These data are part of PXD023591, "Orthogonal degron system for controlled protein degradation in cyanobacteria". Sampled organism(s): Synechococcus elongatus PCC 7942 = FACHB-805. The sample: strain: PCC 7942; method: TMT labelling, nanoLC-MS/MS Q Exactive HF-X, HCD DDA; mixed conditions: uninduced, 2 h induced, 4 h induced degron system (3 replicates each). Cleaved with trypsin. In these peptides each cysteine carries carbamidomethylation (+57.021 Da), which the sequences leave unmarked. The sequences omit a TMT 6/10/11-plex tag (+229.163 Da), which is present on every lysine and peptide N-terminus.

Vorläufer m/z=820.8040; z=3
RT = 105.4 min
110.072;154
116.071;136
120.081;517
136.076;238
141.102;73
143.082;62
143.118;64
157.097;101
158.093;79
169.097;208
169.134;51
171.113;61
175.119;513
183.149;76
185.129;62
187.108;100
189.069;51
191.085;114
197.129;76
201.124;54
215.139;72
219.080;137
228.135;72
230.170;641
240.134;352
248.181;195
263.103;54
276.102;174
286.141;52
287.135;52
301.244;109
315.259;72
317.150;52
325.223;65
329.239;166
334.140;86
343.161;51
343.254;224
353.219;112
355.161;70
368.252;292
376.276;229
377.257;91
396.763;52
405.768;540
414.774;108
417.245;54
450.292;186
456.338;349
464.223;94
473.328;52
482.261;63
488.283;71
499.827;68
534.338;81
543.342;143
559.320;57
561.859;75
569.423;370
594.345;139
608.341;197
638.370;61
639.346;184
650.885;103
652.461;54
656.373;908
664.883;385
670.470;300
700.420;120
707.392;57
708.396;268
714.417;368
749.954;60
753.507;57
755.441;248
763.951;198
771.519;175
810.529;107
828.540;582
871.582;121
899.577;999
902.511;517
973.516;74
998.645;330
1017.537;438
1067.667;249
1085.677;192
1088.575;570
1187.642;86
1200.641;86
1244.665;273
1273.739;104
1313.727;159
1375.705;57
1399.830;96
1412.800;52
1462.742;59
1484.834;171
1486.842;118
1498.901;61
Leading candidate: LLLTTGAVSMGVADFVPAALER [0.90]
Modified residues: only the fixed ones
Formula: C108[13C]4H187N26[15N]O32S
Share of listed intensity explained: 66%
Measured neutral mass: 2459.390 Da
Order taken from the database: L20-E21
Fragment assignments:
| m/z | ion |
|---|---|
| 175.119 | y1 |
| 417.245 | y3 |
| 488.283 | y4 |
| 559.320 | y5 |
| 656.373 | y6 |
| 755.441 | y7 |
| 902.511 | y8 |
| 1017.537 | y9 |
| 1088.575 | y10 |
| 1187.642 | y11 |
| 1244.665 | y12 |
| 1375.705 | y13 |
| 1462.742 | y14 |
| 343.254 | b1 |
| 456.338 | b2 |
| 569.423 | b3 |
| 670.470 | b4 |
| 771.519 | b5 |
| 828.540 | b6 |
| 899.577 | b7 |
| 998.645 | b8 |
| 1085.677 | b9 |
| 1273.739 | b11 |
| 158.093 | y1-NH3 |
| 287.135 | y2-NH3 |
| 639.346 | y6-NH3 |
| 652.461 | b4-H2O |
| 753.507 | b5-H2O |
| 810.529 | b6-H2O |
| 1067.667 | b9-H2O |
| 315.259 | a1 |
| 871.582 | a7 |
| 141.102 | int PA-CO |
| 143.082 | int AA |
| 143.118 | int AV-CO |
| 157.097 | int GV |
| 169.097 | int PA |
| 169.134 | int VP-CO |
| 171.113 | int AV |
| 185.129 | int AL |
| 187.108 | int VS |
| 189.069 | int MG |
| 191.085 | int SM-CO |
| 197.129 | int VP |
| 215.139 | int LT |
| 219.080 | int SM |
| 228.135 | int GAV |
| 240.134 | int PAA |
| 263.103 | int DF |
| 276.102 | int SMG |
| 286.141 | int VAD |
| 334.140 | int ADF |
| 343.161 | int GVAD |
| 353.219 | int PAAL |
| 482.261 | int PAALE |
| 120.081 | immonium F |
| 230.170 | intact tag |